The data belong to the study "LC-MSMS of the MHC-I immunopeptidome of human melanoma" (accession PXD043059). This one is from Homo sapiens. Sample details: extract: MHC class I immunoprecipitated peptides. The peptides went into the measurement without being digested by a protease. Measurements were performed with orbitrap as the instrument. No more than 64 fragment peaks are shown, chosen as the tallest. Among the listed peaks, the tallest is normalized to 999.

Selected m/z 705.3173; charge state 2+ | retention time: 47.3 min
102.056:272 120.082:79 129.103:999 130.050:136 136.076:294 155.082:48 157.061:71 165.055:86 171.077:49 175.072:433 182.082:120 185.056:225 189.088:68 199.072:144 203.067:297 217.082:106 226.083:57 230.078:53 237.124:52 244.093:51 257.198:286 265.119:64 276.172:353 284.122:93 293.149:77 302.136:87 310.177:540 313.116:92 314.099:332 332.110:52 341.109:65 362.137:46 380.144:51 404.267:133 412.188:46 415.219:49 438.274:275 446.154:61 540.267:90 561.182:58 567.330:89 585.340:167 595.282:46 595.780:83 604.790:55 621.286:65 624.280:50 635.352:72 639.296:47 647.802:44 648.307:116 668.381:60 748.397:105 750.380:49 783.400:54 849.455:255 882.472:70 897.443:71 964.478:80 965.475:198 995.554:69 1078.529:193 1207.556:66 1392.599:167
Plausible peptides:
* DSENDTYFKKY (prob. 99%)
PTMs: none | Chemical formula: C63H88N14O23 | Share of listed intensity explained: 66% | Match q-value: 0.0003 | Measured neutral mass: 1408.620 Da
Peak labels:
182.082 y1
310.177 y2
438.274 y3
585.340 y4
748.397 y5
849.455 y6
964.478 y7
1078.529 y8
1207.556 y9
647.802 y10 2+
203.067 b2
332.110 b3
446.154 b4
561.182 b5
293.149 y2-NH3
567.330 y4-H2O
595.282 y9-H2O 2+
595.780 y9-NH3 2+
639.296 y10-NH3 2+
185.056 b2-H2O
314.099 b3-H2O
175.072 a2
189.088 int. SE-CO
199.072 int. SE-H2O
217.082 int. SE
226.083 int. EN-H2O
230.078 int. ND
237.124 int. TY-CO
244.093 int. EN
257.198 int. KK
265.119 int. TY
276.172 int. FK
362.137 int. DTY-H2O
380.144 int. DTY
404.267 int. FKK
412.188 int. TYF
102.056 E immonium
120.082 F immonium
136.076 Y immonium